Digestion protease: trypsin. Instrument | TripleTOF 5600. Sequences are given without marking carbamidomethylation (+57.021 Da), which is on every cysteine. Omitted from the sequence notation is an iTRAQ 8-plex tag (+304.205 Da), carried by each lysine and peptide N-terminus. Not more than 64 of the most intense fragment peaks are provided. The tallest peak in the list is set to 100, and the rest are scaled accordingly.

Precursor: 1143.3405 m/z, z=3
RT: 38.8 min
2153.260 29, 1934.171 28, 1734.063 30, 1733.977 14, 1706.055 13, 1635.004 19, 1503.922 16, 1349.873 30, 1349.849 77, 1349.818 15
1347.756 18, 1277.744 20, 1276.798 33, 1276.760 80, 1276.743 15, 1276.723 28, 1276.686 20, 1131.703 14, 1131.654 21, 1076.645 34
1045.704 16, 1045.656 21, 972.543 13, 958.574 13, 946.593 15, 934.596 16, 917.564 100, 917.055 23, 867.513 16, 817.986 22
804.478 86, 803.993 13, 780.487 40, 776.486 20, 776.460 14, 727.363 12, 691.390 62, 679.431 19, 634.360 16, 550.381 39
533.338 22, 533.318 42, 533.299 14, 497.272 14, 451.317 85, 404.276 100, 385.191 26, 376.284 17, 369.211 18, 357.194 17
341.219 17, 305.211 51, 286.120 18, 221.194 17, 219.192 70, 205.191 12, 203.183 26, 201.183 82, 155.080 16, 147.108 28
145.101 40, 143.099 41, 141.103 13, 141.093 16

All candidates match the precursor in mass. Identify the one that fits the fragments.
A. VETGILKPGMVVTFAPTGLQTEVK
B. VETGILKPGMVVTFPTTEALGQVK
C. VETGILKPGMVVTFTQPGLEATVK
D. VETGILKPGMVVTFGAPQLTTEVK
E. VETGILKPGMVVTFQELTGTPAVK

VETGILKPGMVVTFAPTGLQTEVK, candidate A.

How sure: 0.99
Fragment matches:
451.32 y1
550.38 y2
679.43 y3
780.49 y4
1276.74 y9
1347.76 y10
404.28 b1
533.32 b2
634.36 b3
691.39 b4
804.48 b5
917.56 b6
1349.87 b7
1503.92 b9
1635.00 b10
817.99 b10(2+)
1734.06 b11
867.51 b11(2+)
917.06 b12(2+)
1934.17 b13
1076.65 b15(2+)
958.57 b13-H2O(2+)
376.28 a1
776.49 a5
1706.06 a11
155.08 PG internal
286.12 PGM internal
369.21 PTGL internal
385.19 PGMV internal
497.27 PTGLQ internal
305.21 intact tag
1277.74 y9 isotope